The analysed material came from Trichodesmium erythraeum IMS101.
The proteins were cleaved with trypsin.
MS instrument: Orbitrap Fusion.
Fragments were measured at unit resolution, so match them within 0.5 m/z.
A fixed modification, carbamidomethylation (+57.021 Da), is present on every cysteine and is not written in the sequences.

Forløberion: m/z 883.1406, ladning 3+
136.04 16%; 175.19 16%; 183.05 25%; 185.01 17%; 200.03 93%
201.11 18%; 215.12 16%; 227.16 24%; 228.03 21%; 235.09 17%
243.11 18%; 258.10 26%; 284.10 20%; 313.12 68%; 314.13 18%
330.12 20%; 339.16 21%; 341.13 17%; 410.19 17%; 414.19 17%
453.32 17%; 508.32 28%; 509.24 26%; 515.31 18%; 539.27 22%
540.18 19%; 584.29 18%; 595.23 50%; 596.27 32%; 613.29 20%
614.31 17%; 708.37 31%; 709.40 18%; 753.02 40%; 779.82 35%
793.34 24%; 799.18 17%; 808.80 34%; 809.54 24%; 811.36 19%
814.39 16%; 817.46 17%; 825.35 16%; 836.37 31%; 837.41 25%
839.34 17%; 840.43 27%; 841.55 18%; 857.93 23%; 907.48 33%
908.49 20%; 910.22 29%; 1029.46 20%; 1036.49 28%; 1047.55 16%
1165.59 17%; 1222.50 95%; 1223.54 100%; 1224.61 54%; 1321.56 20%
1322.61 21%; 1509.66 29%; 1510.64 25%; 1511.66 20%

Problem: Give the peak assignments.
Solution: 175.19 is y1 +R, 508.32 is y4 +PHV, 595.23 is y5 +S, 708.37 is y6 +I, 836.37 is y7 +Q, 907.48 is y8 +A, 1036.49 is y9 +E, 1165.59 is y10 +E, 1222.50 is y11 +G, 1321.56 is y12 +V, 1509.66 is y14 +ST, 200.03 is b2 +AQ, 313.12 is b3 +I, 613.29 is b13 2+, 183.05 is b2-NH3, 584.29 is a6, 709.40 is y6 M+1, 908.49 is y8 M+1, 1322.61 is y12 M+1, 1510.64 is y14 M+1

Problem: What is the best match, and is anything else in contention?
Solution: AQILEGAVVGSLSTVGEEAQISPHVR (99%)

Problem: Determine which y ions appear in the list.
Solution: y1, y4, y5, y6, y7, y8, y9, y10, y11, y12 and y14.

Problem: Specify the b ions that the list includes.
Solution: b2, b3 and b13.

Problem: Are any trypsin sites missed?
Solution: No site was missed.

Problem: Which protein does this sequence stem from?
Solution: Nucleotidyl transferase (Tery_3188, Q10ZL2), residues 332 to 357.